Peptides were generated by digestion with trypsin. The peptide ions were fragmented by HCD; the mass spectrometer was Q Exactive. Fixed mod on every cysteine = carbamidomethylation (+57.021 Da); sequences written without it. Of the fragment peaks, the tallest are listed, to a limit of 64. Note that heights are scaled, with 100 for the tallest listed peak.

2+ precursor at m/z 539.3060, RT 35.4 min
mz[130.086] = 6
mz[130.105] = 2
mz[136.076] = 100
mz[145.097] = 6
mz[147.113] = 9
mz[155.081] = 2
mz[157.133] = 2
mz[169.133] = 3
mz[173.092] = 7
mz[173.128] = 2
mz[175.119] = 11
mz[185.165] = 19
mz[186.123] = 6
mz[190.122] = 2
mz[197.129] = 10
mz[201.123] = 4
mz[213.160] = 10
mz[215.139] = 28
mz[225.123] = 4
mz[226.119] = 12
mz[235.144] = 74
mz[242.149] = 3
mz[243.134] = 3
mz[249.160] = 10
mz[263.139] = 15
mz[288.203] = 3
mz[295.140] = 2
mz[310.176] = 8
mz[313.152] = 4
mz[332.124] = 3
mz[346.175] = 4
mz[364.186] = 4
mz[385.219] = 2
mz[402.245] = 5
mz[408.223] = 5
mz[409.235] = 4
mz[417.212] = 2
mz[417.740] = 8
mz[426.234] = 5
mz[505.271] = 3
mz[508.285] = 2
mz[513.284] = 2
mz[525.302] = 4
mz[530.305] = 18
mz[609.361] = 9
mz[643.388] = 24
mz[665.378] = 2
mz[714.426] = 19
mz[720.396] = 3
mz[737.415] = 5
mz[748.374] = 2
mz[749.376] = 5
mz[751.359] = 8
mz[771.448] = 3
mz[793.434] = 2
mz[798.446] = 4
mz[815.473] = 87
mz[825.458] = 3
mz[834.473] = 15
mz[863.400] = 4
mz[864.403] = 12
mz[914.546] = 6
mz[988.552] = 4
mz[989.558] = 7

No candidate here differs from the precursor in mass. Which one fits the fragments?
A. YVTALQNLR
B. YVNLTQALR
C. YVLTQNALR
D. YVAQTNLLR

Answer: A
Matched b and y fragment ions: 10 for A, 5 for B, 5 for C and 5 for D.

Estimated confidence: 99%
Marked peaks:
136.076	Imm-Y
145.097	TA-CO internal
155.081	TA-H2O internal
173.092	TA internal
173.128	VT-CO internal
175.119	y1
201.123	VT internal
235.144	a2
242.149	LQ internal
263.139	b2
288.203	y2
346.175	b3-H2O
364.186	b3
385.219	y3-NH3
402.245	y3
417.212	b4-H2O
530.305	y4
643.388	y5
714.426	y6
798.446	y7-NH3
815.473	y7
914.546	y8